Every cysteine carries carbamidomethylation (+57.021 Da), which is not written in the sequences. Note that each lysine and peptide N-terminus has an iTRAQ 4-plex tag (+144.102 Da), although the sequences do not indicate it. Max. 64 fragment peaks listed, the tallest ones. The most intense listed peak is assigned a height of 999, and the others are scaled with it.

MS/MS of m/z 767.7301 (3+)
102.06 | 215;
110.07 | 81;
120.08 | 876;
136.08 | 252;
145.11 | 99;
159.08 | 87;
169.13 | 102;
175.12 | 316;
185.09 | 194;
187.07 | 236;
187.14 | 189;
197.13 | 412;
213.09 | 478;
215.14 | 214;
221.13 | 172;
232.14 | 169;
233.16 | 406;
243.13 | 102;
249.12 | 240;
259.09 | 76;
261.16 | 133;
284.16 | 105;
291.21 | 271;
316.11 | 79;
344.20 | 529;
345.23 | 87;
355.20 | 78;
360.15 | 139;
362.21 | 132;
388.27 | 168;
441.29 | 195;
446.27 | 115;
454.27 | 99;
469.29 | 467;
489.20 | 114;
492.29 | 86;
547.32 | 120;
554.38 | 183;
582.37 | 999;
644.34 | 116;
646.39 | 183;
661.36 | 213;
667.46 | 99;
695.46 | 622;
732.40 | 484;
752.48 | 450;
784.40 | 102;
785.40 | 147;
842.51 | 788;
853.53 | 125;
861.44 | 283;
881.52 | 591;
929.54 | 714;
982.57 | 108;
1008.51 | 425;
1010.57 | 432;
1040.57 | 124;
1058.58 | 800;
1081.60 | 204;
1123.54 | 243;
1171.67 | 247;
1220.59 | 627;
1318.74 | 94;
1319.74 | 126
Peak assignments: y1 +R at 175.12; y2 +G at 232.14; y3 +I at 345.23; y4 +T at 446.27; y5 +T at 547.32; y6 +N at 661.36; y7 +A at 732.40; y8 +E at 861.44; y9 +F at 1008.51; y10 +D at 1123.54; y11 +P at 1220.59; b4 at 469.29; b5 +L at 582.37; b6 +L at 695.46; b7 +G at 752.48; b8 +E at 881.52; b9 +E at 1010.57; b10 +A at 1081.60; y6-NH3 at 644.34; a4 at 441.29; a5 at 554.38; a6 at 667.46; a8 at 853.53; a9 at 982.57; int. GE-CO at 159.08; int. PD-CO at 185.09; int. GE at 187.07; int. TI-CO at 187.14; int. TI-H2O at 197.13; int. PD at 213.09; int. TI at 215.14; int. EE at 259.09; int. GEE at 316.11; int. PDF at 360.15; int. PDFE at 489.20; Imm-E at 102.06; Imm-F at 120.08; cleaved tag at 145.11
Top candidate: PGGLLLGEEAPDFEANTTIGR
Estimated probability: 0.99
Elemental formula: C98[13C]3H161N26[15N]O34; Intensity explained: 64%; Source protein: Peroxiredoxin-6 (Prdx6b, Q8BG37); Taxon: Mus musculus; Order not fixed by the main ion series: P1-L4

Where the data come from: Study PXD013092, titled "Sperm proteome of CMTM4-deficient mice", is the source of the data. The sample originates from Mus musculus. Sample details: material: sperm; itraq mix: Cmtm4 knockout and wild type. Digestion enzyme: trypsin. Mass spectrometer: Q Exactive.